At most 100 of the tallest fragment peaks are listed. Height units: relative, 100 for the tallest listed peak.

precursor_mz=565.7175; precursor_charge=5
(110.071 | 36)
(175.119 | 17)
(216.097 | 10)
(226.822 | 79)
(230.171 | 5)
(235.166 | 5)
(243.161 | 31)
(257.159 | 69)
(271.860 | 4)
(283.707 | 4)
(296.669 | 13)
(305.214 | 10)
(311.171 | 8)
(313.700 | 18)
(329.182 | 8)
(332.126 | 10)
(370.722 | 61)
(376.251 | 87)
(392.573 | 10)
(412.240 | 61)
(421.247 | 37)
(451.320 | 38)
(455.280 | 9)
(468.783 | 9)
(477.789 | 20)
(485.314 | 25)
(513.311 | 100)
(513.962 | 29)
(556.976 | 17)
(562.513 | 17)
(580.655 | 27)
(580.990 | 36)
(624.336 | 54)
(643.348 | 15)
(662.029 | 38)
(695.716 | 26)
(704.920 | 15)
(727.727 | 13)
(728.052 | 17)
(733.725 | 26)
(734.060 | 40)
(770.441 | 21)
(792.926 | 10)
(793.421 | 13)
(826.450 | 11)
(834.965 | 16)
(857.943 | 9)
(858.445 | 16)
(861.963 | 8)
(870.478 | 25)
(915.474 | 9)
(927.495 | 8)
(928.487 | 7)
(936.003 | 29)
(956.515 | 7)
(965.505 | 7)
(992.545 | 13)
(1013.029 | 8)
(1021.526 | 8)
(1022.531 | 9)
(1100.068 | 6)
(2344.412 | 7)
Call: [+304.2071]-AHLNTLMAEMAALK[+304.2071]ENFRR (confidence 99%)
Formula: C111[13C]14H208N32[15N]4O33S2; Calculated monoisotopic mass: 2823.5497 Da; Cleavages seen: 12 of 18; Precursor neutral mass: 2823.551 Da; Residues whose order the peaks leave open: A11-E15, N16-R18
Fragment matches: [(110.071, "immonium H"), (175.119, "y(1)"), (216.097, "int. NT"), (257.159, "b(2)++"), (296.669, "y(4)++"), (305.214, "tag ion"), (311.171, "int. LNT-H2O"), (313.700, "b(3)++"), (329.182, "int. LNT"), (332.126, "int. MAE"), (370.722, "b(4)++"), (376.251, "b(1)"), (412.240, "b(5)-H2O++"), (421.247, "b(5)++"), (468.783, "b(6)-H2O++"), (477.789, "b(6)++"), (485.314, "a(2)"), (513.311, "b(2)"), (513.962, "y(10)+++"), (556.976, "y(11)+++"), (580.655, "y(12)+++"), (580.990, "y(12)+++ 13C"), (624.336, "y(13)+++"), (643.348, "b(9)++"), (662.029, "y(14)+++"), (695.716, "y(15)+++"), (704.920, "y(9)++"), (733.725, "y(16)+++"), (734.060, "y(16)+++ 13C"), (770.441, "y(10)++"), (826.450, "y(11)-NH3++"), (834.965, "y(11)++"), (861.963, "y(12)-NH3++"), (870.478, "y(12)++"), (927.495, "y(13)-NH3++"), (936.003, "y(13)++"), (992.545, "y(14)++")]

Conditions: Protease for the digest: trypsin. Spectrometer: Orbitrap Fusion Lumos.